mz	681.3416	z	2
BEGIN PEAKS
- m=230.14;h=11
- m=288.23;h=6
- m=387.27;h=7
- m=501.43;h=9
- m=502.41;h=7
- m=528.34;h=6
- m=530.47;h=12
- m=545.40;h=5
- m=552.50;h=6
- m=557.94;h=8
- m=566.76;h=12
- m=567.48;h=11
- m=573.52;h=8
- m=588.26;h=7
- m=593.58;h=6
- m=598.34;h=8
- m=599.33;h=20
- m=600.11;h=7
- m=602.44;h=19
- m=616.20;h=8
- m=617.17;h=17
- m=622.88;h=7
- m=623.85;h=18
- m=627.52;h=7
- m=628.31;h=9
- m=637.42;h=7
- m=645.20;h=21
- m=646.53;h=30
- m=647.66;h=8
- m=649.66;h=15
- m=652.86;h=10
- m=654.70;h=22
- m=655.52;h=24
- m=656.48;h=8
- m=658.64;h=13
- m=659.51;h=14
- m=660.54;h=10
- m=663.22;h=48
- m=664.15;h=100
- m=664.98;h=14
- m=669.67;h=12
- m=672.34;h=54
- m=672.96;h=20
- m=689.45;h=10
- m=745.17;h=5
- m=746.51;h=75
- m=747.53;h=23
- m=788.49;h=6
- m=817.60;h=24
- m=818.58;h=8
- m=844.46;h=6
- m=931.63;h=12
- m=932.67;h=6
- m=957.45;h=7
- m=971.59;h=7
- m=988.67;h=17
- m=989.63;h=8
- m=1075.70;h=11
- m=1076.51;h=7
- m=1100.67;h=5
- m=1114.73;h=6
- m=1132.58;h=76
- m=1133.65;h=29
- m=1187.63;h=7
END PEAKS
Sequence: TQGSGNAGSTNVLR [99%]
Modifications: none
Monoisotopic mass: 1360.6695 Da
Precursor mass error: -0.6 ppm
Explained intensity: 49%
Bonds covered: 12 of 13
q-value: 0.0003
From protein: Glycerol-3-phosphate acyltransferase (plsY, Q182W4)
Protein positions: 36-49
Species: Clostridioides difficile
Observed mass: 1360.669 Da
Order taken from the database: T1-Q2
Fragment matches:
  288.23 y2
  387.27 y3
  501.43 y4
  602.44 y5
  689.45 y6
  746.51 y7
  817.60 y8
  931.63 y9
  988.67 y10
  1075.70 y11
  1132.58 y12
  230.14 b2
  545.40 b6
  616.20 b7
  1187.63 b13
  971.59 y10-NH3
  1114.73 y12-H2O
  528.34 b6-NH3
  598.34 b7-H2O
  599.33 b7-NH3
  844.46 b10-NH3
  957.45 b11-H2O
  588.26 a7
  672.34 precursor-H2O^2
  747.53 y7+i
  818.58 y8+i
  932.67 y9+i
  989.63 y10+i
  1076.51 y11+i
  1133.65 y12+i

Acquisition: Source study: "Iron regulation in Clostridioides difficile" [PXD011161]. Species sampled: Clostridioides difficile 050-P50-2011. Recorded for this sample: material: cells (cytoplasmic proteome); genotype: wild type; treatment: low iron; dose: 0.2 µM iron; time: exponential growth phase; medium: Clostridium difficile minimal medium (CDMM). Cleaved with trypsin. Run on LTQ Orbitrap Elite, fragmented with CID. Expect fragment mass errors of up to 0.5 m/z.